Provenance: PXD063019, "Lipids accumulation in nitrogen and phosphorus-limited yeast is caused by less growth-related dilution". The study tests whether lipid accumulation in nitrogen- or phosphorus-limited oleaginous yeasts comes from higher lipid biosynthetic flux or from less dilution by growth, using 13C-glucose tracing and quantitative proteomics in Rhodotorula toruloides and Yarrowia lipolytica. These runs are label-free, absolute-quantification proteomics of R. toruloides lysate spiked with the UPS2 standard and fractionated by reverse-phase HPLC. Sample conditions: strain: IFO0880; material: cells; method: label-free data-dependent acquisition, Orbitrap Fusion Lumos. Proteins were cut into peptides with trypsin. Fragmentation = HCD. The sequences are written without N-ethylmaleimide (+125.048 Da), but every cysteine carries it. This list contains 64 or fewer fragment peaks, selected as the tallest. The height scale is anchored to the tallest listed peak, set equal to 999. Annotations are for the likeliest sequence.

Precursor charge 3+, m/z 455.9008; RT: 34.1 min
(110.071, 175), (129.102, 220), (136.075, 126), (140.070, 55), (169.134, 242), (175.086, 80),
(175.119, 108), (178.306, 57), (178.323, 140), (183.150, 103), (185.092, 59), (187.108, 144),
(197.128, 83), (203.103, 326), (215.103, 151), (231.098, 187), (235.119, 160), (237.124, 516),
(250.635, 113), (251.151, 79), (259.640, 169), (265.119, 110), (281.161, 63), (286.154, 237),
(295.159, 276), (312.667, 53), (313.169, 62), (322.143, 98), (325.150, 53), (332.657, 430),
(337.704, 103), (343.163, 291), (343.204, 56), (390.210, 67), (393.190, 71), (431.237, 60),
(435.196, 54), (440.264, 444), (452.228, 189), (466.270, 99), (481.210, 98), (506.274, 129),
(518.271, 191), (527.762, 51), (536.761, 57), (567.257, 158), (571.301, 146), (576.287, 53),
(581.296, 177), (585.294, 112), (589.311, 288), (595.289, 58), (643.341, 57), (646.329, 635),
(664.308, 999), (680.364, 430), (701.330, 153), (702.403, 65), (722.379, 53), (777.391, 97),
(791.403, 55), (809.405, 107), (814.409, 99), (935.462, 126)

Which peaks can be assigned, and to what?
110.071 = imm H, 136.075 = imm Y, 169.134 = a2, 175.119 = y1, 197.128 = b2, 235.119 = PH internal, 250.635 = b5-H2O^2, 259.640 = b5^2, 286.154 = b6-H2O^2, 295.159 = b6^2, 332.657 = y5^2, 393.190 = PHSA internal, 431.237 = b4, 435.196 = y3-NH3, 452.228 = y3, 506.274 = PHSAI internal, 518.271 = b5, 527.762 = y9-H2O^2, 536.761 = y9^2, 567.257 = y4, 571.301 = b6-H2O, 576.287 = y10-H2O^2, 585.294 = y10^2, 589.311 = b6, 664.308 = y5, 702.403 = b7, 777.391 = y6, 935.462 = y8

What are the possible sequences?
1. PVPHSAIPDNYR (99%)

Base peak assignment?
The annotation at m/z 664.308 is y5, which stands for the last 5 residues (PDNYR), charge 1+.

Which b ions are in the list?
b2, b4, b5, b6 and b7.